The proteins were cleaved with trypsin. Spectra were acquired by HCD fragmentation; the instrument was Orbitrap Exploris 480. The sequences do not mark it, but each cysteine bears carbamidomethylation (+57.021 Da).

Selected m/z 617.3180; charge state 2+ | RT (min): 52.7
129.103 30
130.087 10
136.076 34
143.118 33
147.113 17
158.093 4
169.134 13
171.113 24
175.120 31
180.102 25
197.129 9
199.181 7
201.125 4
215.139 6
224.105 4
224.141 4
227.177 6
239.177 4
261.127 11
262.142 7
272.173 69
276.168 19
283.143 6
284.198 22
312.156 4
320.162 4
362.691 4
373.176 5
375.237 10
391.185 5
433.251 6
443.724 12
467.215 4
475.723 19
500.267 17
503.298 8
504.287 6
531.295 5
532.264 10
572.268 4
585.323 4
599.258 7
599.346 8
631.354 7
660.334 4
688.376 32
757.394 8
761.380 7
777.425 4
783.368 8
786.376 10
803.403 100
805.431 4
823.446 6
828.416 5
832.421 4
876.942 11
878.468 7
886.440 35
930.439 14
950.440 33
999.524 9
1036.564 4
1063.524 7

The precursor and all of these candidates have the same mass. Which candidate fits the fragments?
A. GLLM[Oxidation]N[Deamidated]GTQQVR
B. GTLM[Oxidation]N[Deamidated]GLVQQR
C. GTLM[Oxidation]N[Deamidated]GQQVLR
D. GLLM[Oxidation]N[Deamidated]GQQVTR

Option D, GLLM[Oxidation]N[Deamidated]GQQVTR. Matched b and y fragment ions: 10 for A, 2 for B, 1 for C and 13 for D.

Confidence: 0.99
Ion assignments: a2 at 143.118, y1-NH3 at 158.093, b2 at 171.113, y1 at 175.120, internal-LL-CO at 199.181, internal-VT at 201.125, internal-LL at 227.177, internal-LM[Oxidation] at 261.127, y2 at 276.168, b3 at 284.198, y3 at 375.237, y8-CH4SO 2+ at 443.724, y8-NH3 2+ at 467.215, y8 2+ at 475.723, y9-CH4SO 2+ at 500.267, y4 at 503.298, y9 2+ at 532.264, precursor-CH4SO 2+ at 585.323, y5 at 631.354, y6 at 688.376, y7-NH3 at 786.376, y7 at 803.403, y8-CH4SO at 886.440, y8 at 950.440, y9-CH4SO at 999.524, y9 at 1063.524